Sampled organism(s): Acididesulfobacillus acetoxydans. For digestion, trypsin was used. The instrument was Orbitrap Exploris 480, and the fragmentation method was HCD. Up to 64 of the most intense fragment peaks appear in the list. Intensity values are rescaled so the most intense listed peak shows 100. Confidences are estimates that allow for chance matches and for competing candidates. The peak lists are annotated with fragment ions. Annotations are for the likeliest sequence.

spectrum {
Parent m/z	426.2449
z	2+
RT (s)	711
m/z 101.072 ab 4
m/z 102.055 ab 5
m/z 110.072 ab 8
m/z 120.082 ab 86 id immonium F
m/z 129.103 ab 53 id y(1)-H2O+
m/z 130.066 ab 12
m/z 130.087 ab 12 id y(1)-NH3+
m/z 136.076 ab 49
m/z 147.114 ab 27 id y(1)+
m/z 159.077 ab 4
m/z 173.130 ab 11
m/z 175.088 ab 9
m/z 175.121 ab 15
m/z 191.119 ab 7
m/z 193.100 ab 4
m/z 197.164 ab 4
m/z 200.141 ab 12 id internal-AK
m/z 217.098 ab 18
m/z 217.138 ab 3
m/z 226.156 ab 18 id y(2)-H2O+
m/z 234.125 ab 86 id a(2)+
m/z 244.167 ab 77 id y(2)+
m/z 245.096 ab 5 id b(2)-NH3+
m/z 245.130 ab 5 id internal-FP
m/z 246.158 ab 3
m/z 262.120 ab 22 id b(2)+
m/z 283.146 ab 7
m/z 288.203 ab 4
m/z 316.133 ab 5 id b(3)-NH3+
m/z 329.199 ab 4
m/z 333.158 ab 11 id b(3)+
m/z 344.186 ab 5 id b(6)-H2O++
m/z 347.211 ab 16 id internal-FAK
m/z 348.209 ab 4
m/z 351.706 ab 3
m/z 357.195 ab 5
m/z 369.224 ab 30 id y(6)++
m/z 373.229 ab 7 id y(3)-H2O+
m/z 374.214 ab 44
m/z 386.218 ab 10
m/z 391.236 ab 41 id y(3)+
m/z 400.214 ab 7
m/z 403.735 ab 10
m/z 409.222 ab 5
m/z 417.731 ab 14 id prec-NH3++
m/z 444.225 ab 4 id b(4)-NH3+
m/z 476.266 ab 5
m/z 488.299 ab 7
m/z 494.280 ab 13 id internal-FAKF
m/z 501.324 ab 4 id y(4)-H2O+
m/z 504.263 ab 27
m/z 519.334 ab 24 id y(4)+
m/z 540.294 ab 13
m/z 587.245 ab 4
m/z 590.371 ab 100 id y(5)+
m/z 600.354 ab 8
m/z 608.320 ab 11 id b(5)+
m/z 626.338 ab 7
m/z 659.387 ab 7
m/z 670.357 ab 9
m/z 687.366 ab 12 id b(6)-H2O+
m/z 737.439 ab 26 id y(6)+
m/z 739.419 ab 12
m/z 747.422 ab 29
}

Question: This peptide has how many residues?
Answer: Number of residues: 7.

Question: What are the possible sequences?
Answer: NFAKFPK, confident, 99%

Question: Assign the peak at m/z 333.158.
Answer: The peak at m/z 333.158 is b(3)+: the first 3 residues (NFA), charge 1+.